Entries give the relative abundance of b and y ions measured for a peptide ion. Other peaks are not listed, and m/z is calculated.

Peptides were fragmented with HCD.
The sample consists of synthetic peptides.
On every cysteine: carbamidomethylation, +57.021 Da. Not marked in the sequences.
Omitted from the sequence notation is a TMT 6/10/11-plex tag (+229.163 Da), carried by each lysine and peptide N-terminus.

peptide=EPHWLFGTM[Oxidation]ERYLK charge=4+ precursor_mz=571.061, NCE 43
peak(297.166, 37) b3(2+)
peak(359.213, 100) b1
peak(376.276, 58) y1
peak(390.206, 25) b4(2+)
peak(404.766, 13) y4(2+)
peak(446.748, 7) b5(2+)
peak(456.266, 53) b2
peak(469.287, 6) y5(2+)
peak(489.360, 27) y2
peak(593.324, 100) b3
peak(621.839, 3) y8(2+)
peak(652.423, 15) y3
peak(695.374, 5) y9(2+)
peak(751.916, 2) y10(2+)
peak(1096.578, 1) b7

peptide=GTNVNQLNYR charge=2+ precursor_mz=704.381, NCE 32
peak(175.119, 41) y1
peak(287.192, 16) b1
peak(338.182, 100) y2
peak(388.239, 8) b2
peak(452.225, 8) y3
peak(502.282, 27) b3
peak(565.309, 6) y4
peak(601.351, 41) b4
peak(693.368, 8) y5
peak(715.394, 31) b5
peak(807.411, 20) y6
peak(843.452, 53) b6
peak(906.479, 6) y7
peak(956.536, 32) b7
peak(1020.522, 12) y8
peak(1070.579, 31) b8
peak(1121.570, 17) y9
peak(1233.642, 18) b9

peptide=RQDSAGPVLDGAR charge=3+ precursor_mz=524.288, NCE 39
peak(175.119, 52) y1
peak(193.639, 10) b1(2+)
peak(246.156, 2) y2
peak(257.669, 5) b2(2+)
peak(303.178, 100) y3
peak(315.182, 78) b3(2+)
peak(315.682, 25) y6(2+)
peak(358.698, 16) b4(2+)
peak(364.208, 2) y7(2+)
peak(386.271, 12) b1
peak(394.217, 8) b5(2+)
peak(418.204, 15) y4
peak(422.727, 38) b6(2+)
peak(471.254, 33) b7(2+)
peak(471.754, 18) y10(2+)
peak(514.330, 2) b2
peak(520.788, 16) b8(2+)
peak(531.289, 32) y5
peak(577.330, 3) b9(2+)
peak(629.357, 9) b3
peak(630.357, 19) y6
peak(634.843, 7) b10(2+)
peak(663.354, 3) b11(2+)
peak(716.389, 5) b4
peak(727.410, 11) y7
peak(784.431, 11) y8
peak(787.426, 4) b5
peak(844.447, 20) b6
peak(855.468, 6) y9
peak(941.500, 1) b7
peak(942.500, 11) y10
peak(1040.569, 3) b8
peak(1057.527, 1) y11
peak(1185.586, 1) y12

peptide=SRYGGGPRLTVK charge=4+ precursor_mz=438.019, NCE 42
peak(237.155, 22) b2(2+)
peak(317.202, 15) b1
peak(347.198, 3) b4(2+)
peak(354.200, 19) b8(3+)
peak(375.708, 8) b5(2+)
peak(376.276, 100) y1
peak(404.219, 69) b6(2+)
peak(425.577, 4) b10(3+)
peak(452.746, 10) b7(2+)
peak(458.600, 2) b11(3+)
peak(471.819, 4) y6(2+)
peak(473.303, 2) b2
peak(475.344, 45) y2
peak(500.329, 5) y7(2+)
peak(528.840, 13) y8(2+)
peak(530.796, 3) b8(2+)
peak(557.351, 34) y9(2+)
peak(576.392, 29) y3
peak(637.862, 2) b10(2+)
peak(638.882, 12) y10(2+)
peak(687.396, 3) b11(2+)
peak(689.476, 10) y4
peak(750.410, 2) b5
peak(807.431, 3) b6
peak(904.484, 2) b7

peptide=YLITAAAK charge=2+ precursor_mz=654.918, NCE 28
peak(376.276, 43) y1
peak(393.234, 90) b1
peak(447.313, 39) y2
peak(506.318, 87) b2
peak(518.350, 47) y3
peak(589.387, 45) y4
peak(619.402, 84) b3
peak(690.435, 100) y5
peak(720.449, 26) b4
peak(791.486, 17) b5
peak(803.519, 38) y6
peak(862.524, 17) b6
peak(916.603, 27) y7
peak(933.561, 10) b7

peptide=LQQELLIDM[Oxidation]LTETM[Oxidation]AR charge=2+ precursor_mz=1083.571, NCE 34
peak(175.119, 32) y1
peak(246.156, 14) y2
peak(343.254, 100) b1
peak(393.191, 11) y3
peak(471.313, 77) b2
peak(494.239, 27) y4
peak(599.371, 42) b3
peak(623.282, 10) y5
peak(724.329, 8) y6
peak(728.414, 89) b4
peak(837.413, 7) y7
peak(841.498, 87) b5
peak(954.582, 91) b6
peak(1067.666, 60) b7
peak(1099.476, 9) y9
peak(1182.693, 78) b8
peak(1212.560, 5) y10
peak(1325.644, 6) y11
peak(1329.729, 5) b9
peak(1438.728, 4) y12
peak(1442.813, 3) b10
peak(1543.860, 6) b11

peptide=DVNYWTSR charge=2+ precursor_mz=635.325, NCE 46
peak(175.119, 47) y1
peak(262.151, 14) y2
peak(345.197, 75) b1
peak(363.199, 9) y3
peak(444.266, 35) b2
peak(549.278, 7) y4
peak(558.308, 100) b3
peak(712.341, 5) y5
peak(721.372, 27) b4
peak(826.384, 4) y6
peak(907.451, 4) b5
peak(925.453, 16) y7

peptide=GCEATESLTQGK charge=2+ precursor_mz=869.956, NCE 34
peak(287.192, 25) b1
peak(376.276, 49) y1
peak(433.297, 100) y2
peak(447.222, 42) b2
peak(561.356, 56) y3
peak(576.265, 72) b3
peak(647.302, 50) b4
peak(662.403, 81) y4
peak(748.350, 40) b5
peak(775.488, 19) y5
peak(862.520, 72) y6
peak(877.392, 85) b6
peak(964.424, 47) b7
peak(991.562, 24) y7
peak(1077.508, 41) b8
peak(1092.610, 32) y8
peak(1163.647, 32) y9
peak(1178.556, 19) b9
peak(1292.690, 15) y10
peak(1306.615, 22) b10

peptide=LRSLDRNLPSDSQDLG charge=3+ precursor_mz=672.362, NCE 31
peak(189.123, 17) y2
peak(407.753, 21) b5(2+)
peak(542.825, 7) b7(2+)
peak(599.367, 10) b8(2+)
peak(748.923, 31) b11(2+)
peak(792.439, 7) b12(2+)
peak(814.498, 3) b5
peak(856.468, 14) b13(2+)
peak(913.982, 100) b14(2+)

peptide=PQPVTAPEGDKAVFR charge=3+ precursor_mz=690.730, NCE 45
peak(175.119, 42) y1
peak(322.187, 9) y2
peak(327.223, 4) b1
peak(421.256, 4) y3
peak(425.279, 18) y5(2+)
peak(455.282, 100) b2
peak(492.293, 9) y4
peak(511.303, 7) y7(2+)
peak(552.334, 7) b3
peak(624.351, 7) y9(2+)
peak(651.403, 19) b4
peak(659.869, 3) y10(2+)
peak(710.393, 4) y11(2+)
peak(752.450, 18) b5
peak(759.927, 2) y12(2+)
peak(789.948, 2) b11(2+)
peak(808.454, 5) y13(2+)
peak(823.488, 10) b6
peak(825.467, 2) b12(2+)
peak(849.551, 33) y5
peak(948.535, 2) b14(2+)
peak(964.578, 2) y6
peak(1021.599, 13) y7
peak(1049.583, 2) b8
peak(1106.604, 2) b9
peak(1150.642, 5) y8
peak(1221.631, 6) b10
peak(1247.695, 25) y9
peak(1318.732, 9) y10
peak(1419.779, 10) y11
peak(1518.848, 3) y12
peak(1615.901, 11) y13

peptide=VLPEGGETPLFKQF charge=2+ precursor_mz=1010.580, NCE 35
peak(166.086, 2) y1
peak(329.239, 100) b1
peak(442.323, 76) b2
peak(651.403, 18) y3
peak(668.418, 9) b4
peak(782.461, 3) b6
peak(789.922, 2) y12(2+)
peak(798.471, 15) y4
peak(864.011, 6) b12(2+)
peak(911.504, 8) b7
peak(1008.608, 28) y6
peak(1012.551, 5) b8
peak(1109.656, 6) y7
peak(1222.688, 3) b10
peak(1295.720, 4) y9
peak(1352.741, 5) y10
peak(1578.837, 9) y12

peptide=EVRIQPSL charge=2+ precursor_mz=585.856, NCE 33
peak(132.102, 4) y1
peak(219.134, 20) y2
peak(316.187, 100) y3
peak(359.213, 30) b1
peak(364.237, 7) b4(2+)
peak(428.266, 54) b5(2+)
peak(444.245, 4) y4
peak(458.281, 9) b2
peak(476.793, 15) b6(2+)
peak(520.309, 38) b7(2+)
peak(557.329, 3) y5
peak(614.382, 7) b3
peak(713.430, 3) y6
peak(727.466, 8) b4
peak(812.499, 18) y7
peak(855.525, 12) b5

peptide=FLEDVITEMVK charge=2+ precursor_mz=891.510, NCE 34
peak(376.276, 89) y1
peak(377.239, 61) b1
peak(475.344, 27) y2
peak(490.323, 31) b2
peak(606.385, 38) y3
peak(619.365, 33) b3
peak(734.392, 100) b4
peak(735.427, 35) y4
peak(833.461, 48) b5
peak(836.475, 48) y5
peak(946.545, 34) b6
peak(949.559, 31) y6
peak(1047.592, 10) b7
peak(1048.627, 34) y7
peak(1163.654, 14) y8
peak(1176.635, 18) b8
peak(1292.697, 13) y9
peak(1307.675, 12) b9
peak(1405.781, 11) y10
peak(1406.744, 15) b10